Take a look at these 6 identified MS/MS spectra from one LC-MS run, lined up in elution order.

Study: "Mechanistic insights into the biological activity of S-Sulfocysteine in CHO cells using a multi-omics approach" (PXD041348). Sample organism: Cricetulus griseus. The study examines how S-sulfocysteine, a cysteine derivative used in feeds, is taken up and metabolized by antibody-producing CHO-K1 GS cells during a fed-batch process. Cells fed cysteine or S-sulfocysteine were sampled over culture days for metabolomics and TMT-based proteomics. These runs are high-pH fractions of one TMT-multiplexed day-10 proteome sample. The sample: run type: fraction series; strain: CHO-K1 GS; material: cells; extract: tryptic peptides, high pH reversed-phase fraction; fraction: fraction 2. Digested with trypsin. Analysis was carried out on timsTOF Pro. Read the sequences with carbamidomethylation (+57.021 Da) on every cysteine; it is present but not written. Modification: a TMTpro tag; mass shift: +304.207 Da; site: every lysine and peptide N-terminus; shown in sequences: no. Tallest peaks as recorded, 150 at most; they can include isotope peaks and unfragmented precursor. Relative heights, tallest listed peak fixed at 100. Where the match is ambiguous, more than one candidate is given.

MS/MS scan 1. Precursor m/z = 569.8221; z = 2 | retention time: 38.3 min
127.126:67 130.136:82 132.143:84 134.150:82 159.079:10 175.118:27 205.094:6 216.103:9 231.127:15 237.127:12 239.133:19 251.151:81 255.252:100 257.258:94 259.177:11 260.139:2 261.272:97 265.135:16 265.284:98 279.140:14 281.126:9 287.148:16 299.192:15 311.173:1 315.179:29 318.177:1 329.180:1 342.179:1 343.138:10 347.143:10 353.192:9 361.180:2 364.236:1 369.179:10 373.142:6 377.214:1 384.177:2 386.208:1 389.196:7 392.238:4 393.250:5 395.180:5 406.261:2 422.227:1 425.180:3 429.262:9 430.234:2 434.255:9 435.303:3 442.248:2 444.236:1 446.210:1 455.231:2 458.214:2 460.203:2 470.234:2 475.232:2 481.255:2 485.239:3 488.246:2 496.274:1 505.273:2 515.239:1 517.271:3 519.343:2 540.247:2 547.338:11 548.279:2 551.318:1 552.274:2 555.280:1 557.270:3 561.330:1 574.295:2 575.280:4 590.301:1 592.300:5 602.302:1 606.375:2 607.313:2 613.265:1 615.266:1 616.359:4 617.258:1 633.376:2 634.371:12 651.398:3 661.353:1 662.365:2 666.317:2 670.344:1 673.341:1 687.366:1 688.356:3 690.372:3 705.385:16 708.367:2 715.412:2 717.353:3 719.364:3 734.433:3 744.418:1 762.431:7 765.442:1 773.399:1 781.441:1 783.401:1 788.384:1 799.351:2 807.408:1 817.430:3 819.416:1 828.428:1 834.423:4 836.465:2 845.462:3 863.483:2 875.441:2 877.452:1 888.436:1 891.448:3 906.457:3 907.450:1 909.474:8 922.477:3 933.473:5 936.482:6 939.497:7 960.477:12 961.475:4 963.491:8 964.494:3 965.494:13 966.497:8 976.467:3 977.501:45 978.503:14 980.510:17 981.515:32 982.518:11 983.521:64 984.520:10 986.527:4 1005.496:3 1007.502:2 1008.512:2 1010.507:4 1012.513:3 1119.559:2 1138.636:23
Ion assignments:
- y1+ +R, 175.118
- y3+ +TT, 377.214
- y4+ +Q, 505.273
- y5+ +S, 592.300
- y6+ +L, 705.385
- y6++, 353.192
- b1+ +E, 434.255
- b2+ +L, 547.338
- b3+ +S, 634.371
- b4+ +Q, 762.431
- b5+ +T, 863.483
- y4-NH3+, 488.246
- y5-H2O+, 574.295
- y5-NH3+, 575.280
- y6-H2O+, 687.366
- y6-NH3+, 688.356
- b3-H2O+, 616.359
- b4-H2O+, 744.418
- b5-H2O+, 845.462
- a1+, 406.261
- a2+, 519.343
- a3+, 606.375
- a4+, 734.433
- prec+, 1138.636
- reporter ion, 127.126
- reporter ion, 130.136
- reporter ion, 132.143
- reporter ion, 134.150
Suggested sequence: ELSQTTR, 90%

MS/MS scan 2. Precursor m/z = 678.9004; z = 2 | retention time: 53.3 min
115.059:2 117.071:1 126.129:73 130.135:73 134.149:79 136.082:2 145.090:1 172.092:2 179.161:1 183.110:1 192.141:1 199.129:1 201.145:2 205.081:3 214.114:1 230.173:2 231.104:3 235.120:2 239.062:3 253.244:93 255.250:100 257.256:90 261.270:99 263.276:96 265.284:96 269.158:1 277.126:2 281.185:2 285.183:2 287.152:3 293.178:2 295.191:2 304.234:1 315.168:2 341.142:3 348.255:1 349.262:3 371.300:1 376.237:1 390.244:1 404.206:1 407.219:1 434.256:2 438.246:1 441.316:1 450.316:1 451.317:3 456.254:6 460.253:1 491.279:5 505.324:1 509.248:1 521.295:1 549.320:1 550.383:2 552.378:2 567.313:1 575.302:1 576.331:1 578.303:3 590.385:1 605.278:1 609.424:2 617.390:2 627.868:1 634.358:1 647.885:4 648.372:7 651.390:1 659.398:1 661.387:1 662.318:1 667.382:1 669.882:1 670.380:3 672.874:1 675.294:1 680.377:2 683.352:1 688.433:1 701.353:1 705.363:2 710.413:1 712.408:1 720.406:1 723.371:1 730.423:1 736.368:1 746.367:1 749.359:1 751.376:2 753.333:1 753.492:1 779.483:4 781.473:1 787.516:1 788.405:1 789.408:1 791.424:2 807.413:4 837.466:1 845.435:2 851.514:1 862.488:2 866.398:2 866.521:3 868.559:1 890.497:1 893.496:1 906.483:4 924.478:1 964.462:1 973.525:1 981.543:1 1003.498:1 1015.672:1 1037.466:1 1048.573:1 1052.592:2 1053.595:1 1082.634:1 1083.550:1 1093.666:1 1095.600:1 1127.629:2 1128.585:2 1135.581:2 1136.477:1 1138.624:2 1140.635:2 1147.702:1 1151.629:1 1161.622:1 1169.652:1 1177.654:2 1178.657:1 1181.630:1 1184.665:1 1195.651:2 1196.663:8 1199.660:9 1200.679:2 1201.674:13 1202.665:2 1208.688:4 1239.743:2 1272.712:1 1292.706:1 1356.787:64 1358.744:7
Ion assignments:
- y1+ +K, 451.317
- y2+ +V, 550.383
- y4+ +TQ, 779.483
- y4++, 390.244
- y5+ +S, 866.521
- y6+ +D, 981.543
- b2+ +AD, 491.279
- b3+ +S, 578.303
- b5+ +TQ, 807.413
- b6+ +V, 906.483
- a1+, 348.255
- prec-H2O++, 669.882
- prec-NH3++, 670.380
- prec+, 1356.787
- reporter ion, 126.129
- reporter ion, 130.135
- reporter ion, 134.149
Suggested sequence: ADSTQVK, 85%

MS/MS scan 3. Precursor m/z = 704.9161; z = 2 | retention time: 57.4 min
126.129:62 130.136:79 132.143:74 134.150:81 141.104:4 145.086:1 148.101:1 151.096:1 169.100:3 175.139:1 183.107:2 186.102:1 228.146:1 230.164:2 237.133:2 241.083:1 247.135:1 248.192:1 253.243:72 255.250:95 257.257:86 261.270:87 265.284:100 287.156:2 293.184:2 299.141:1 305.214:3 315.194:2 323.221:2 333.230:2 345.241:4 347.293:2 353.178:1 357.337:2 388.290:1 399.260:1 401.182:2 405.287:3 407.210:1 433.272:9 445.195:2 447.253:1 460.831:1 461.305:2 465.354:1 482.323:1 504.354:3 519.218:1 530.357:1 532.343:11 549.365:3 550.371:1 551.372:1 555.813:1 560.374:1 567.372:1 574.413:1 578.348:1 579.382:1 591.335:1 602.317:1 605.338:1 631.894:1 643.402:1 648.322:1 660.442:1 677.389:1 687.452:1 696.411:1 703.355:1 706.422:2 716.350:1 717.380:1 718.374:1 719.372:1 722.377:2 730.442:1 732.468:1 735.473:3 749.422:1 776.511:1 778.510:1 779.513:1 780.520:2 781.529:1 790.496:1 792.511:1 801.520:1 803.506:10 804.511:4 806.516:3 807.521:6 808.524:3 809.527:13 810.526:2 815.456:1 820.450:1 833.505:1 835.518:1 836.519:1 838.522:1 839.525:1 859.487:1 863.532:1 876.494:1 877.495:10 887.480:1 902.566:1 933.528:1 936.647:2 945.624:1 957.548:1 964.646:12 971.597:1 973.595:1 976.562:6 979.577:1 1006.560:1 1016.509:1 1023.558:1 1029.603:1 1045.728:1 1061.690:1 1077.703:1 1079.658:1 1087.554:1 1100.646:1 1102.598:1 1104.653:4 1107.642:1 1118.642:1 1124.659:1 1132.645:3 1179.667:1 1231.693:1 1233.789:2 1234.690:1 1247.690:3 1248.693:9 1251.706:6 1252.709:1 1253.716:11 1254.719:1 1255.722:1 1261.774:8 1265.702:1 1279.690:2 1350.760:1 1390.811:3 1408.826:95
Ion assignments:
- y4+, 445.195
- y5+ +K, 877.495
- y6+ +V, 976.562
- b1+ +Q, 433.272
- b2+ +V, 532.343
- b3+ +K, 964.646
- b4+ +P, 1061.690
- b6+ +AE, 1261.774
- y5-H2O+, 859.487
- a2+, 504.354
- a3+, 936.647
- prec-NH3++, 696.411
- prec+, 1408.826
- tag ion, 305.214
- reporter ion, 126.129
- reporter ion, 130.136
- reporter ion, 132.143
- reporter ion, 134.150
Suggested sequence: QVKPAEE, 90%

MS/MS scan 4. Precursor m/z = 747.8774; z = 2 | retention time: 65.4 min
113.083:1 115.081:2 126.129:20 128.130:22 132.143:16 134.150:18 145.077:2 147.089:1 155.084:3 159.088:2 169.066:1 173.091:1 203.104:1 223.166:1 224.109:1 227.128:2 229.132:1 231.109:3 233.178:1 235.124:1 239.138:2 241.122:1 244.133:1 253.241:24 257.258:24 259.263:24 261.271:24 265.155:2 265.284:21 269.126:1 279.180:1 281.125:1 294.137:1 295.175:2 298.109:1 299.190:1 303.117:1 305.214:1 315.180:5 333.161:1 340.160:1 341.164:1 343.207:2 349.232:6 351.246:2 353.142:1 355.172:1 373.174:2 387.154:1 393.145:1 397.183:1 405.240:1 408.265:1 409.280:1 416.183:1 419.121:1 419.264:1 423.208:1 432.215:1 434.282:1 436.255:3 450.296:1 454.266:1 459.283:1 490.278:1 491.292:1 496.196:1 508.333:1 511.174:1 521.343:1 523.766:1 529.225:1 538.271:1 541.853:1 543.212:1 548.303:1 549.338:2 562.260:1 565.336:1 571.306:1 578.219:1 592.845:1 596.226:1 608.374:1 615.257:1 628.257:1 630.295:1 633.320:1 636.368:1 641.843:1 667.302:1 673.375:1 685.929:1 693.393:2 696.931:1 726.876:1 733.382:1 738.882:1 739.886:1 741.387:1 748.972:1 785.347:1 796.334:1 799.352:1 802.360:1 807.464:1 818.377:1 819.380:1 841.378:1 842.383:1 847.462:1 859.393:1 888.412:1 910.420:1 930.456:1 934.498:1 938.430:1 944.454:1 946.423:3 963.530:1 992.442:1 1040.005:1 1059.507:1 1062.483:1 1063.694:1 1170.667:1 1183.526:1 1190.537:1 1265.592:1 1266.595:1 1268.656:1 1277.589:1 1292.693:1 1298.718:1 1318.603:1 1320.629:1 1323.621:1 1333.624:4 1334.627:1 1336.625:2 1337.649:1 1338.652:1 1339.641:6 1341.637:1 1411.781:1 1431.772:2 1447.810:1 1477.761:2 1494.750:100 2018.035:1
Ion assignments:
- y4+, 432.215
- y8+, 802.360
- y9+ +G, 859.393
- y10+ +S, 946.423
- y11+ +L, 1059.507
- b1+ +M, 436.255
- b2+ +L, 549.338
- b3+ +S, 636.368
- b4+ +G, 693.393
- b6+ +PG, 847.462
- b7+ +S, 934.498
- b11+, 1320.629
- y2-NH3+, 229.132
- y8-NH3+, 785.347
- y9-H2O+, 841.378
- a1+, 408.265
- a2+, 521.343
- a3+, 608.374
- prec-H2O++, 738.882
- prec+, 1494.750
- tag ion, 305.214
- reporter ion, 126.129
- reporter ion, 128.130
- reporter ion, 132.143
- reporter ion, 134.150
Suggested sequence: MLSGPGSEGEAR, 90%

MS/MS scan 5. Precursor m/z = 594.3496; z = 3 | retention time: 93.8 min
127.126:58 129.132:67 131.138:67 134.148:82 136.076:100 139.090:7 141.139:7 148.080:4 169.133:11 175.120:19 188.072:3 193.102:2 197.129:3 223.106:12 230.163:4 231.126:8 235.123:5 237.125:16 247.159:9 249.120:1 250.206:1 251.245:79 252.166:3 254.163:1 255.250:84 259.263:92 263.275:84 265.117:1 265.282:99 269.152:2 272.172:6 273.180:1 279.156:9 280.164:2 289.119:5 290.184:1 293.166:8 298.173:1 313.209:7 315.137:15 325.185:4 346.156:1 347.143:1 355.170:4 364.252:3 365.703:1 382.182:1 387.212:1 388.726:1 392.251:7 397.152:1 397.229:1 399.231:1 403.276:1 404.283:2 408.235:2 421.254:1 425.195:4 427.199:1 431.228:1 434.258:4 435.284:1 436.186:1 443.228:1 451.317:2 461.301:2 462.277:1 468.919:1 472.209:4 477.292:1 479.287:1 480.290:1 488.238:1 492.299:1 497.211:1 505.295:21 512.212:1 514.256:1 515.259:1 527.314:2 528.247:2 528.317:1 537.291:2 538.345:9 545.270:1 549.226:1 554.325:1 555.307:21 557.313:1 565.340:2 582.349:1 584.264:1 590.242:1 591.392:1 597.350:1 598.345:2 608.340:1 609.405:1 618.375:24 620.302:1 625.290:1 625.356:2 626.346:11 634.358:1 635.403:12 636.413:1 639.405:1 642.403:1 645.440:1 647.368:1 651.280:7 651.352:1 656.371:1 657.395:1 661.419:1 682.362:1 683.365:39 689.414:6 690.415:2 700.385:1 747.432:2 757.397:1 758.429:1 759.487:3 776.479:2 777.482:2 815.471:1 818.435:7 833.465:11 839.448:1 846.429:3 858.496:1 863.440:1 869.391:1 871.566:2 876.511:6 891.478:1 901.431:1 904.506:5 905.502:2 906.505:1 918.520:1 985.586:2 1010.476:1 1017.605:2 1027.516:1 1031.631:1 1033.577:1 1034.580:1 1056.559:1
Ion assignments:
- y1+ +K, 451.317
- y2+ +S, 538.345
- y3+ +P, 635.403
- b1+ +E, 434.258
- b2+ +A, 505.295
- b3+ +L, 618.375
- b4+ +A, 689.414
- b6+ +SG, 833.465
- b7+ +A, 904.506
- b8+ +L, 1017.605
- y4-NH3+, 747.432
- b5-H2O+, 758.429
- b6-H2O+, 815.471
- a2+, 477.292
- a4+, 661.419
- a7+, 876.511
- reporter ion, 127.126
- reporter ion, 129.132
- reporter ion, 131.138
- reporter ion, 134.148
- b4+ M+1, 690.415
- b7+ M+1, 905.502
- b7+ M+2, 906.505
Suggested sequence: EALASGALEPSK, 90%

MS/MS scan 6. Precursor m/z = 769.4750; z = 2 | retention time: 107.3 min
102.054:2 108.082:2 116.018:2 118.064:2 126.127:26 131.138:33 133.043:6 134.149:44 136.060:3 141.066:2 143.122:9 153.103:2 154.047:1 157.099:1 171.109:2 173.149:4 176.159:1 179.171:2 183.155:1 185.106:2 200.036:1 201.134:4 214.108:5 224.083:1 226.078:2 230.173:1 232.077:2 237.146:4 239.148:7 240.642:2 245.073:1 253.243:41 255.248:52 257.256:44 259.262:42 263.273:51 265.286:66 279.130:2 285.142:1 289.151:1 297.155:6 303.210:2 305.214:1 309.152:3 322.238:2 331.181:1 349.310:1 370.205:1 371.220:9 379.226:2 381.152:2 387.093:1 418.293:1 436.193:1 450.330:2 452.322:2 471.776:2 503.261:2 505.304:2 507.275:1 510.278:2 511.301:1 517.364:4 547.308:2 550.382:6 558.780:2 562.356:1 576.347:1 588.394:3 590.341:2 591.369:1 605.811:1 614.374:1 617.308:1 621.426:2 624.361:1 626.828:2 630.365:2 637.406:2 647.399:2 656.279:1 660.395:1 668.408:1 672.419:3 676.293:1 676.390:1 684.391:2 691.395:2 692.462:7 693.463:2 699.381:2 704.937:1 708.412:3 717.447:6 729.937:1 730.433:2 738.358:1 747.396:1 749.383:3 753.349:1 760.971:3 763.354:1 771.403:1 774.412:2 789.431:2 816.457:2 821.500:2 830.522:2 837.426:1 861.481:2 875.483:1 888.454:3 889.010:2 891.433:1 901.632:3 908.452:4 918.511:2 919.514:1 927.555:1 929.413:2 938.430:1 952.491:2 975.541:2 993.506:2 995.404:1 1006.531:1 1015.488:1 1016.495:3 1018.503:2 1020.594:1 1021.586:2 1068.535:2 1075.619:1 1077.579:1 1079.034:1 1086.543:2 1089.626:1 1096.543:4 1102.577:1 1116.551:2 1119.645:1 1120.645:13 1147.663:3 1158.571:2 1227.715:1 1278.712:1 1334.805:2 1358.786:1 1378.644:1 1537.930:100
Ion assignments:
- y3+ +QEK, 708.412
- y4+ +L, 821.500
- y6+ +AE, 1021.586
- y6++, 511.301
- y7+ +V, 1120.645
- b1+ +I, 418.293
- b2+ +V, 517.364
- b3+ +A, 588.394
- b4+ +E, 717.447
- b5+ +L, 830.522
- y2-H2O+, 562.356
- y3-NH3+, 691.395
- prec-NH3++, 760.971
- prec+, 1537.930
- imm E, 102.054
- tag ion, 305.214
- reporter ion, 126.127
- reporter ion, 131.138
- reporter ion, 134.149
Suggested sequence: IVAELQEK, 85%